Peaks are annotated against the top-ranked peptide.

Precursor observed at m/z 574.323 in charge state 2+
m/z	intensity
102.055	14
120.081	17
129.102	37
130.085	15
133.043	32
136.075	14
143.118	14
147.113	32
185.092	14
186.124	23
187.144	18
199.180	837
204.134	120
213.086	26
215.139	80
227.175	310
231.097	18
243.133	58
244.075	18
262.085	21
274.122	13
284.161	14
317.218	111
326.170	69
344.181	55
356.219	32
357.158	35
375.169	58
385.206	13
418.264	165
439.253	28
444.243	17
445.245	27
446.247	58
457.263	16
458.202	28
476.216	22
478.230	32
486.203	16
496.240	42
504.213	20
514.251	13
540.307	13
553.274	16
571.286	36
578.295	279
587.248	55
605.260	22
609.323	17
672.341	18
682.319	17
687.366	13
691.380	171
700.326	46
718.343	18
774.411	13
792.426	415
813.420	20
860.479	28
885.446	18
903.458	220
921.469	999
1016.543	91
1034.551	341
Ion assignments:
y1 147.113
y2 204.134
y3 317.218
y4 418.264
y5 578.295
y6 691.380
y7 792.426
y8 921.469
y9 1034.551
b2 227.175
b3 356.219
b4 457.263
y1-H2O 129.102
y1-NH3 130.085
y2-H2O 186.124
y7-H2O 774.411
y8-H2O 903.458
y9-H2O 1016.543
b4-H2O 439.253
b7-H2O 813.420
a2 199.180
int TL-CO 187.144
int ET-H2O 213.086
int TL 215.139
int ET 231.097
int LE 243.133
int C(+57.02)T-H2O 244.075
int C(+57.02)T 262.085
int LC(+57.02) 274.122
int LET-H2O 326.170
int LET 344.181
int TLC(+57.02)-H2O 357.158
int TLC(+57.02) 375.169
int TLC(+57.02)T 476.216
int ETLC(+57.02) 504.213
imm. E 102.055
imm. C(cam) 133.043
Peptide call: ILETLC(+57.02)TLGK [almost certain, 99%]
Elemental formula: C50H90N12O16S
Theoretical neutral mass: 1146.6318 Da
Share of listed intensity explained: 88%
Precursor neutral mass: 1146.631 Da
Stretches of unproven order: none

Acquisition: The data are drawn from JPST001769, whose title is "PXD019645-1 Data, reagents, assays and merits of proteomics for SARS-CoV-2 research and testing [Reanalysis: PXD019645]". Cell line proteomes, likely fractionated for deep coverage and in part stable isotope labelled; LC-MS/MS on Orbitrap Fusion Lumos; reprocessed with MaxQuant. Proteins were proteolysed with trypsin. Acquisition instrument: Orbitrap Fusion Lumos.